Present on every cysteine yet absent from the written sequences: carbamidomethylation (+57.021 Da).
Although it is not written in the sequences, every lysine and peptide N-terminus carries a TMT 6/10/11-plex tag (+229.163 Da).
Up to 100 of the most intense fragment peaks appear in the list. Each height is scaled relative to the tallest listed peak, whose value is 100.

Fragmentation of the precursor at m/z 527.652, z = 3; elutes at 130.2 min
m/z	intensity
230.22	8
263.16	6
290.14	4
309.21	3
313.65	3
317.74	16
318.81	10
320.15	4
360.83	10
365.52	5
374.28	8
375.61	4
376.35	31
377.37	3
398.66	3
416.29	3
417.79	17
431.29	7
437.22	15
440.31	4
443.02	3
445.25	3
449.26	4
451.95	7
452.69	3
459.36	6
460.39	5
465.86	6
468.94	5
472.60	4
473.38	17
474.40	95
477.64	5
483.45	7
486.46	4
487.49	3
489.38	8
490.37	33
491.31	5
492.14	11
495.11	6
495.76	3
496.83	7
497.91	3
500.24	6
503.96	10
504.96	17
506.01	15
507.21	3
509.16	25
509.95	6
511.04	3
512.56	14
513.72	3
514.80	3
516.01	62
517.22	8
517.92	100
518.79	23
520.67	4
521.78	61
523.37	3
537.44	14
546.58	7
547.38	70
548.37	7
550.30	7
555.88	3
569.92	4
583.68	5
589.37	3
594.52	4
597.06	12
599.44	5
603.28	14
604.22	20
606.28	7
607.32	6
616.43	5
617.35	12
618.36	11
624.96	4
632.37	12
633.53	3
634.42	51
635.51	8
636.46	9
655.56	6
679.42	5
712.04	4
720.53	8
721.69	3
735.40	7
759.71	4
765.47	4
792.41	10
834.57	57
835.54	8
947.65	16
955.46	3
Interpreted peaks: y4++ at 317.74, b4++ at 360.83, y1 at 376.35, y1 isotope at 377.37, b5++ at 417.79, y6++ at 431.29, y2-NH3 at 473.38, b6++ at 474.40, y2 at 490.37, y2 isotope at 491.31, b7++ at 517.92, precursor-H2O+++ at 521.78, b8-H2O++ at 537.44, y3 at 547.38, y3 isotope at 548.37, b3-H2O at 589.37, b9++ at 603.28, y4-H2O at 616.43, y4-NH3 at 617.35, y4 at 634.42, y4 isotope at 635.51, b4 at 720.53, b4 isotope at 721.69, b5 at 834.57, b5 isotope at 835.54, b6 at 947.65
Likeliest peptide: LTYLNLSGNK (very strong, 99%)
PTMs: only the fixed ones
Monoisotopic mass: 1579.9339 Da
Intensity explained: 55%
Protein: Acidic leucine-rich nuclear phosphoprotein 32 family member E (ANP32E, Q9BTT0)

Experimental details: Organism: Homo sapiens. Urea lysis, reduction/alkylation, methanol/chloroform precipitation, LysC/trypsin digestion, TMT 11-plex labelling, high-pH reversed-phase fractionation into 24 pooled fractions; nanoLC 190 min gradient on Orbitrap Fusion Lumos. Experimental condition: run type: fraction series; strain: Jurkat; material: cells; health: T-cell acute lymphoblastic leukemia cell line; time: 4 hours; tmt channels: vehicle (DMSO) x3, ALV1 1 µM, ALV2 1 µM; fraction: 14. The protease here was trypsin. These are CID spectra acquired on Orbitrap Fusion Lumos. Low-resolution MS/MS; allow 0.5 m/z on fragment masses.